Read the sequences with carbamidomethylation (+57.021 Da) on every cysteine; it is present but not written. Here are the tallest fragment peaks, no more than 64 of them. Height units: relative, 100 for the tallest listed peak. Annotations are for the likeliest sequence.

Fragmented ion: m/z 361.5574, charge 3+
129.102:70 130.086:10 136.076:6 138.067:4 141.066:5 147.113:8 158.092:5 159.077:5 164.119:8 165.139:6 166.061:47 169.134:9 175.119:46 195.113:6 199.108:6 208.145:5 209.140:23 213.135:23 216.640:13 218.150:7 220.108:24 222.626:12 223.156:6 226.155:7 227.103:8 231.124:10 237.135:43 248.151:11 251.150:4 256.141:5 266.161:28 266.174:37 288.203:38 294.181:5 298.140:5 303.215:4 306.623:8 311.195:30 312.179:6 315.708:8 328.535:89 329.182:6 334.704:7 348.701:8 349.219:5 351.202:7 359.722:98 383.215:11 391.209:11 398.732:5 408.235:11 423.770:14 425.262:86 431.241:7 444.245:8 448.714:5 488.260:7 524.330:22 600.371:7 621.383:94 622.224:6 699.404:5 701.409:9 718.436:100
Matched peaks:
- y1, 175.119
- y2, 288.203
- y3, 425.262
- y3²⁺, 213.135
- y4, 524.330
- y5, 621.383
- y5²⁺, 311.195
- y6, 718.436
- y6²⁺, 359.722
- y7²⁺, 423.770
- y8³⁺, 328.535
- b2, 237.135
- y1-NH3, 158.092
- y3-NH3, 408.235
- y6-NH3, 701.409
- a2, 209.140
- PP internal, 195.113
- HI-CO internal, 223.156
- KP internal, 226.155
- HI internal, 251.150
- HK internal, 266.161
- PPV internal, 294.181
- PPVH internal, 431.241
Top candidate: VHKPPVHIR - 0.99
Monoisotopic mass: 1081.6509 Da
Precursor mass error: -0.5 ppm
Matched intensity: 64%
Bond coverage: 8 of 8
Protein's organism: Homo sapiens
Precursor neutral mass: 1081.650 Da
Stretches of unproven order: none

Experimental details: The origin of the sample is Homo sapiens. Recorded for this sample: clinical group: histologically normal; time: fetal; material: gut; extract: basic reversed-phase peptide fractionation; method: basic reversed-phase fractionation, LTQ Orbitrap Elite; fraction: 01. For these spectra the fragmentation method was HCD.